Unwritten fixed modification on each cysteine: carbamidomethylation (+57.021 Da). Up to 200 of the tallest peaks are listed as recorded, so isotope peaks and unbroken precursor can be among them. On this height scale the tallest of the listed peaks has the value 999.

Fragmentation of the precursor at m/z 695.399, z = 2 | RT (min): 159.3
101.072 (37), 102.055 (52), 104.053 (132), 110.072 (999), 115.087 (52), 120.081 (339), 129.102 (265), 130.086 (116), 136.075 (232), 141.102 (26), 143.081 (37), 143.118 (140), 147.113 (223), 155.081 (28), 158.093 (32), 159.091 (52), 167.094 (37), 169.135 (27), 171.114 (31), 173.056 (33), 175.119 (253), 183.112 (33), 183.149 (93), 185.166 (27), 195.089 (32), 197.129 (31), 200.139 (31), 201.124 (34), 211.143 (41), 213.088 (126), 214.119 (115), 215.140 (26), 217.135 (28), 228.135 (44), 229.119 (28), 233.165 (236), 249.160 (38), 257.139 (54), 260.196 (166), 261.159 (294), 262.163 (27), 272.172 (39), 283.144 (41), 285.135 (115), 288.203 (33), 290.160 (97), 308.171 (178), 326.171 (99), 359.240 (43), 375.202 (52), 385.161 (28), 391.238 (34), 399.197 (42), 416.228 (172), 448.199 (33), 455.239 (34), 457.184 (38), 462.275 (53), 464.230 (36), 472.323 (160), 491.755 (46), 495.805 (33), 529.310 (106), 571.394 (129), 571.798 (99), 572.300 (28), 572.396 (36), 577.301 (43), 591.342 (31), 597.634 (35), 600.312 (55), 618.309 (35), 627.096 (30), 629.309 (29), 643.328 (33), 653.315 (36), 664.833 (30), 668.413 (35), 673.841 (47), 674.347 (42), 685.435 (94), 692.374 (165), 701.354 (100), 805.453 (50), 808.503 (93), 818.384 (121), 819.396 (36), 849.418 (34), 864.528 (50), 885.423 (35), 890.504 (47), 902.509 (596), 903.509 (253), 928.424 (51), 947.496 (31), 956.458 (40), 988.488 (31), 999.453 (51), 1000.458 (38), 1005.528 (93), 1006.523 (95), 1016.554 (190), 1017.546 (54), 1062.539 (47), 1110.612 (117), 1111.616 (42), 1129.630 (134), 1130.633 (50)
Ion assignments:
  175.119 y(1)
  416.228 y(4)
  529.310 y(5)
  692.374 y(6)
  805.453 y(7)
  902.509 y(8)
  1016.554 y(9)
  1129.630 y(10)
  261.159 b(2)
  158.093 y(1)-NH3
  399.197 y(4)-NH3
  233.165 a(2)
  375.202 int(FLN)
  120.081 Imm-F
  136.075 Imm-Y
  262.163 b(2) isotope
  903.509 y(8) isotope
  1130.633 y(10) isotope
Rank 1: IFLNPLYLPGSR (secure, 99%)
Modified residues: none
Chemical formula: C67H104N16O16
Bonds covered: 8 of 11
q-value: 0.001
Neutral mass: 1388.783 Da
Order taken from the database: I1-F2, P9-S11

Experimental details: Digest: trypsin. Analysis was carried out on Q Exactive.